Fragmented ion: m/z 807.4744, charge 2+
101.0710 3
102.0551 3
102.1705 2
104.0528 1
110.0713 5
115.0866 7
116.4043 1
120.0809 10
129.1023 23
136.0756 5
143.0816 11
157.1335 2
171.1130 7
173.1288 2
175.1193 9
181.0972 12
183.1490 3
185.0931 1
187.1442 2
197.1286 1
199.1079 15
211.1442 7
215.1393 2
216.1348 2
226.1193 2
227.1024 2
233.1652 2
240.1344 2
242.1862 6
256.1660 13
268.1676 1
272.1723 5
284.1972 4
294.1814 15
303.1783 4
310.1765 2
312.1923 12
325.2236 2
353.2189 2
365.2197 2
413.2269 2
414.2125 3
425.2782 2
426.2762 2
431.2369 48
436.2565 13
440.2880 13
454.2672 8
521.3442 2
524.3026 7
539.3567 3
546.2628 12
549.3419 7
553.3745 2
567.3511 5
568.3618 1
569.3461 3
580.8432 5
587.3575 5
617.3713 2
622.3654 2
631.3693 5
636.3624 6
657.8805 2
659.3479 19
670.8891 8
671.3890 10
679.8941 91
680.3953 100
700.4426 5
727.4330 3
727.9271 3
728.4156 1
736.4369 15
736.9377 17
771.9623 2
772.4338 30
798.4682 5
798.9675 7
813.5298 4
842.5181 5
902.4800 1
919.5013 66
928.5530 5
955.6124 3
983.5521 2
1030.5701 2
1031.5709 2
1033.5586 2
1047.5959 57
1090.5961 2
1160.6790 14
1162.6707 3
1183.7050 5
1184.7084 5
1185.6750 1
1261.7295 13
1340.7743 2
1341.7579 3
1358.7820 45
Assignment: AALPTIKFLLDQGAR
Assignment confidence: very high, 99%
PTMs: none; Elemental formula: C74H124N20O20; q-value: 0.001; Protein's organism: Akkermansia muciniphila; Specificity: one end was not made by the enzyme; Order not fixed by the main ion series: G13-A14
Fragment annotation: 101.0710 [Q immonium], 115.0866 [a2], 120.0809 [F immonium], 143.0816 [b2], 171.1130 [internal-PT-CO], 175.1193 [y1], 181.0972 [internal-PT-H2O], 183.1490 [internal-LP-CO], 187.1442 [internal-TI-CO], 197.1286 [internal-TI-H2O], 199.1079 [internal-PT], 211.1442 [internal-LP], 215.1393 [internal-TI], 242.1862 [internal-IK], 256.1660 [b3], 294.1814 [internal-LPT-H2O], 303.1783 [y3], 312.1923 [internal-LPT], 325.2236 [a4], 353.2189 [b4], 413.2269 [y4-H2O], 414.2125 [y4-NH3], 425.2782 [internal-LPTI], 431.2369 [y4], 436.2565 [b5-H2O], 440.2880 [internal-PTIK], 454.2672 [b5], 524.3026 [y9(2+)], 539.3567 [a6], 546.2628 [y5], 549.3419 [b6-H2O], 567.3511 [b6], 580.8432 [y10(2+)], 587.3575 [internal-PTIKF], 622.3654 [y11-H2O(2+)], 631.3693 [y11(2+)], 659.3479 [y6], 670.8891 [y12-H2O(2+)], 671.3890 [y12-H2O(2+)+i], 679.8941 [y12(2+)], 680.3953 [y12(2+)+i], 700.4426 [internal-PTIKFL], 727.4330 [y13-H2O(2+)], 727.9271 [y13-NH3(2+)], 736.4369 [y13(2+)], 736.9377 [y13(2+)+i], 771.9623 [y14(2+)], 772.4338 [y7], 798.4682 [precursor-H2O(2+)], 798.9675 [precursor-NH3(2+)], 842.5181 [b8], 902.4800 [y8-NH3], 919.5013 [y8], 1030.5701 [y9-NH3], 1031.5709 [y9-NH3+i], 1047.5959 [y9], 1160.6790 [y10], 1183.7050 [b11], 1184.7084 [b11+i], 1261.7295 [y11], 1340.7743 [y12-H2O], 1341.7579 [y12-NH3], 1358.7820 [y12]

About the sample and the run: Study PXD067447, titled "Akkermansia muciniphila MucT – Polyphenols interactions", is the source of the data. Sample species: Akkermansia muciniphila ATCC BAA-835. Sample details: strain: MucT (ATCC BAA-835); material: cells; medium: basal medium; treatment: vehicle control; time: 12 h. Protease for the digest: trypsin. Mass spectrometer: Orbitrap Exploris 480. Fragmentation method: HCD.